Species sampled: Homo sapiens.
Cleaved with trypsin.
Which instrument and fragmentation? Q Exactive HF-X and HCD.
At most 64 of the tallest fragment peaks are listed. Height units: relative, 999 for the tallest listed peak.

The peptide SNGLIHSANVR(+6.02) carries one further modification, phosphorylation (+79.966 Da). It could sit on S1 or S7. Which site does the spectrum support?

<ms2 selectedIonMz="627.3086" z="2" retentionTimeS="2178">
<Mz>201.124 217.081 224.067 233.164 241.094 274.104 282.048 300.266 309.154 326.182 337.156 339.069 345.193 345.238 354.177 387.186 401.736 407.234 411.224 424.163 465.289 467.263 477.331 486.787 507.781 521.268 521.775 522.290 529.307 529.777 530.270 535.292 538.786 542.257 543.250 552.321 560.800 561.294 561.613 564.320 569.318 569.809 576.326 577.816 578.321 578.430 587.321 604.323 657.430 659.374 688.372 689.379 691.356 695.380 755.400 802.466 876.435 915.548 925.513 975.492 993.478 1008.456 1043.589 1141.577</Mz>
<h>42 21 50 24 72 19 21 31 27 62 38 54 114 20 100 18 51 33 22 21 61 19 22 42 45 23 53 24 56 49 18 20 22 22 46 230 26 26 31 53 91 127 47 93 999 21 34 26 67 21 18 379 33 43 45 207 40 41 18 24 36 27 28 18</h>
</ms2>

A fit to y(5)+ at 552.321, y(6)+ at 689.379 and y(7)+ at 802.466 is obtained with S1 and not with S7. The modification is assigned to S1: S(+79.97)NGLIHSANVR(+6.02).

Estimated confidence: firm
Fragment ions: 241.094 (b(3)-H3PO4+), 282.048 (b(2)+), 339.069 (b(3)+), 345.193 (y(6)++), 354.177 (b(4)-H3PO4+), 401.736 (y(7)++), 465.289 (y(4)+), 467.263 (b(5)-H3PO4+), 486.787 (y(9)++), 535.292 (y(5)-NH3+), 552.321 (y(5)+), 578.321 (prec-H3PO4++), 604.323 (b(6)-H3PO4+), 689.379 (y(6)+), 691.356 (b(7)-H3PO4+), 802.466 (y(7)+), 876.435 (b(9)-H3PO4+), 915.548 (y(8)+), 975.492 (b(10)-H3PO4+)